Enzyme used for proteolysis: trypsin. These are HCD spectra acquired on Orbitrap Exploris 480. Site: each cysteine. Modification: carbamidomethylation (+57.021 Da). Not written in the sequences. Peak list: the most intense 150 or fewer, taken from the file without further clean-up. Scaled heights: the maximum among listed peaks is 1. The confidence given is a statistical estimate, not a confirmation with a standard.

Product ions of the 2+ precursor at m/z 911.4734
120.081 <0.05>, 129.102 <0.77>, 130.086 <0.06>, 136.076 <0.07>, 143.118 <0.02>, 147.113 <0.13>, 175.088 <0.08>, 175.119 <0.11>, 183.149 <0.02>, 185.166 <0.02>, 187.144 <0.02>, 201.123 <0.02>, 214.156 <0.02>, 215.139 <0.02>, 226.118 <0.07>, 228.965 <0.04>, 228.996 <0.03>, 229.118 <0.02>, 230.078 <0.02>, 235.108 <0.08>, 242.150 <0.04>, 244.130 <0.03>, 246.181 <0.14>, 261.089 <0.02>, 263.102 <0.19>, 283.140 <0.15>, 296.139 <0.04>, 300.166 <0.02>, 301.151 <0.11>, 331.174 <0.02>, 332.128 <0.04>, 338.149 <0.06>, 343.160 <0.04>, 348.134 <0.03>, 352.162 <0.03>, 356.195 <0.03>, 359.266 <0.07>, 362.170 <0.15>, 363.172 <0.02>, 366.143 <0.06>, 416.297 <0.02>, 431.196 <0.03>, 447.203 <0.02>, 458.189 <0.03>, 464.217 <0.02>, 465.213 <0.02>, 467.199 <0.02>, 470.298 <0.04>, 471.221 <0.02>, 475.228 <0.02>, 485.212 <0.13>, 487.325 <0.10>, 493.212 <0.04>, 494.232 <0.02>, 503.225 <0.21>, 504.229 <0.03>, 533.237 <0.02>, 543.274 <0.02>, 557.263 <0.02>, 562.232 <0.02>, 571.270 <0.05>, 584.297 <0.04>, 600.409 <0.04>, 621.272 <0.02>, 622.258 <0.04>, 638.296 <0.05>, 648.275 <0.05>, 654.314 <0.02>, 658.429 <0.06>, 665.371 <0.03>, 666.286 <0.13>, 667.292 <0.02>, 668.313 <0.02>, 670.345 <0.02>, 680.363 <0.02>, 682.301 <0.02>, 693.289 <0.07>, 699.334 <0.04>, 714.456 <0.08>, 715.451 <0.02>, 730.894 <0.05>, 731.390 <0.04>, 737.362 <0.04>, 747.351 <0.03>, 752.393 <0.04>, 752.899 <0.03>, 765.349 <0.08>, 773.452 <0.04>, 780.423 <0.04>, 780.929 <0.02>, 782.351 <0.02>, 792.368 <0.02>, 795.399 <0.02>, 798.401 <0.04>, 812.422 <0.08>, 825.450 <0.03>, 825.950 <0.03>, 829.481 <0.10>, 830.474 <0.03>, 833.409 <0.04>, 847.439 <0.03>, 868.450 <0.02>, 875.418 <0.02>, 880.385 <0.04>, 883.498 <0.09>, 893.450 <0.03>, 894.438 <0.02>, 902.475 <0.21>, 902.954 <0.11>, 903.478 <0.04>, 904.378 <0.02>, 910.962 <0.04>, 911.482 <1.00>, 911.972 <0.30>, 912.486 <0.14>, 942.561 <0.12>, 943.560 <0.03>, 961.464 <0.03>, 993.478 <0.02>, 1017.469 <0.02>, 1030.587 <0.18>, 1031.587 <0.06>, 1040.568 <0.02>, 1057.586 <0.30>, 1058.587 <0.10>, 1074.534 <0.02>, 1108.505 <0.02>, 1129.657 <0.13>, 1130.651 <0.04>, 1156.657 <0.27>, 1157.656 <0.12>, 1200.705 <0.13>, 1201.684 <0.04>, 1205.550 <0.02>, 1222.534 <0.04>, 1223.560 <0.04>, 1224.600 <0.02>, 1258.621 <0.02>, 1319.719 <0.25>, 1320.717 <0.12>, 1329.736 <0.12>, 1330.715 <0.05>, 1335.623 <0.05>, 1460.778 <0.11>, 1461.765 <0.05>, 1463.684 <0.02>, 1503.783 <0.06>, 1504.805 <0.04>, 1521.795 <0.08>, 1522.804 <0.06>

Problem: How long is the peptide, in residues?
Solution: Residues: 15.

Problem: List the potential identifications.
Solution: GDKW[+15.9949]YVDLDNIQIVK
Probability correct: 0.90

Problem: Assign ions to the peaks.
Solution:
129.102: y1-H2O
130.086: y1-NH3
136.076: Imm-Y
147.113: y1
201.123: int DL-CO
214.156: int IQ-CO
229.118: int DL
230.078: int DN
242.150: int IQ
244.130: int DK
246.181: y2
283.140: b3-H2O
301.151: b3
331.174: int KW[+15.9949]
338.149: int W[+15.9949]Y-CO
343.160: int LDN
356.195: int NIQ
359.266: y3
366.143: int W[+15.9949]Y
458.189: int DLDN
465.213: int W[+15.9949]YV
470.298: y4-NH3
471.221: int DNIQ
475.228: a4
485.212: b4-H2O
487.325: y4
503.225: b4
504.229: b4 isotope
600.409: y5
638.296: a5
648.275: b5-H2O
666.286: b5
667.292: b5 isotope
668.313: b11^2+
714.456: y6
737.362: a6
747.351: b6-H2O
752.393: y12-H2O^2+
752.899: y12-H2O^2+ isotope
765.349: b6
825.450: y13^2+
825.950: y13^2+ isotope
829.481: y7
880.385: b7
902.475: precursor-H2O^2+
902.954: precursor-NH3^2+
942.561: y8
943.560: y8 isotope
993.478: b8
1040.568: y9-NH3
1057.586: y9
1058.587: y9 isotope
1108.505: b9
1156.657: y10
1157.656: y10 isotope
1222.534: b10
1319.719: y11
1320.717: y11 isotope
1335.623: b11
1463.684: b12
1503.783: y12-H2O
1521.795: y12
1522.804: y12 isotope

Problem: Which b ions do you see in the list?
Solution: b3, b4, b5, b6, b7, b8, b9, b10, b11 and b12.

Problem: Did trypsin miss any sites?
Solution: Uncut after K3; total 1.

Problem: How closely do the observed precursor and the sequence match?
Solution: The error is +0.8 ppm relative to the theoretical m/z of 911.4727.

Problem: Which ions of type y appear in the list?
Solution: y1, y2, y3, y4, y5, y6, y7, y8, y9, y10, y11, y12 and y13.